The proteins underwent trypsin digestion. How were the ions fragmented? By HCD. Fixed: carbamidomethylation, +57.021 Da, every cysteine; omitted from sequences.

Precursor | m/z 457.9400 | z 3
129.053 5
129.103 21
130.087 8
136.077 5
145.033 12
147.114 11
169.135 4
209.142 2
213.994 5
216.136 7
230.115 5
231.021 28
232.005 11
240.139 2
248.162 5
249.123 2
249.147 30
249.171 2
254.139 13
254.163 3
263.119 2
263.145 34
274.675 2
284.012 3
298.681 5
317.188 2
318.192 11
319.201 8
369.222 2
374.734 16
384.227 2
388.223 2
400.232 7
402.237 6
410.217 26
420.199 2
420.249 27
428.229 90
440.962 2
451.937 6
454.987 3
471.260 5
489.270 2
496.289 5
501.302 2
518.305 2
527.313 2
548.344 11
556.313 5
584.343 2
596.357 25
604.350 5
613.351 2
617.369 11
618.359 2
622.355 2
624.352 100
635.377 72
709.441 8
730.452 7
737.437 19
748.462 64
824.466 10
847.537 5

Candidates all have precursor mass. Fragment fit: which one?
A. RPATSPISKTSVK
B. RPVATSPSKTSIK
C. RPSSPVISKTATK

Which one? C, RPSSPVISKTATK. Match counts for b and y ions: 3 for A, 3 for B and 20 for C.

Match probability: 99%
Assigned peaks:
- y1 +K, 147.114
- y2 +T, 248.162
- y3 +A, 319.201
- y4 +T, 420.249
- y5 +K, 548.344
- y5^2, 274.675
- y6 +S, 635.377
- y6^2, 318.192
- y7 +I, 748.462
- y7^2, 374.734
- y8 +V, 847.537
- b2 +RP, 254.163
- b4 +SS, 428.229
- b5^2 +P, 263.145
- b6 +V, 624.352
- b7 +I, 737.437
- b7^2, 369.222
- b8 +S, 824.466
- b10^2 +KT, 527.313
- b12^2 +AT, 613.351
- y1-H2O, 129.103
- y1-NH3, 130.087
- y4-H2O, 402.237
- y6-H2O, 617.369
- y7-H2O, 730.452
- b4-H2O, 410.217
- b5-H2O^2, 254.139
- b10-H2O^2, 518.305
- b12-H2O^2, 604.350
- a4, 400.232
- a6, 596.357
- a7, 709.441
- parent-H2O^3, 451.937
- internal SK, 216.136
- internal SKTA, 388.223